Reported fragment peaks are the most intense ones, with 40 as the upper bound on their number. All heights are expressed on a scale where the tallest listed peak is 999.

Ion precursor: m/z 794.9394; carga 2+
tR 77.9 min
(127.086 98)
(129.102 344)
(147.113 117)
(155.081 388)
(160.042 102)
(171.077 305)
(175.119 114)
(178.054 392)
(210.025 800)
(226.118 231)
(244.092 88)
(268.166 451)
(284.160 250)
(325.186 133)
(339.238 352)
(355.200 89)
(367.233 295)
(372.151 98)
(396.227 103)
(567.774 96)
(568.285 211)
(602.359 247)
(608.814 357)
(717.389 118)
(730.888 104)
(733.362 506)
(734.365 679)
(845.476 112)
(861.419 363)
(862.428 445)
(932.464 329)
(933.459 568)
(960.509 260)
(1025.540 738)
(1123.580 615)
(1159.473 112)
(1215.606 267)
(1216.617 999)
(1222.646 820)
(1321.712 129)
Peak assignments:
a2	127.086
y1-H2O	129.102
y1	147.113
b2	155.081
b3	268.166
a4	339.238
b4	367.233
y5	602.359
y6	717.389
y7	845.476
y8	960.509
y9	1123.580
y10	1222.646
y11	1321.712
Candidate: GPLVVYDKDEGLRK (99%)
PTMs: none | Elemental formula: C71H117N19O22 | Calculated mass: 1587.8621 Da | Mass error: +1.4 ppm | Intensity explained: 34% | Stretches of unproven order: G1-P2, E10-R13

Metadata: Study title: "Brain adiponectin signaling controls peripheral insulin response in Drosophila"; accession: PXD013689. The sample comes from Drosophila melanogaster. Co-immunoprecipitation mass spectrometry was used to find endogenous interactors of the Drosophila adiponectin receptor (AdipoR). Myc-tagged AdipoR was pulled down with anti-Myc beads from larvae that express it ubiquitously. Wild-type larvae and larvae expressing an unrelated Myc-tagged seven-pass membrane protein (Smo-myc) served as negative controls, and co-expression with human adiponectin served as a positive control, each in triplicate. The peptides result from digestion with trypsin. Data acquired on Q Exactive.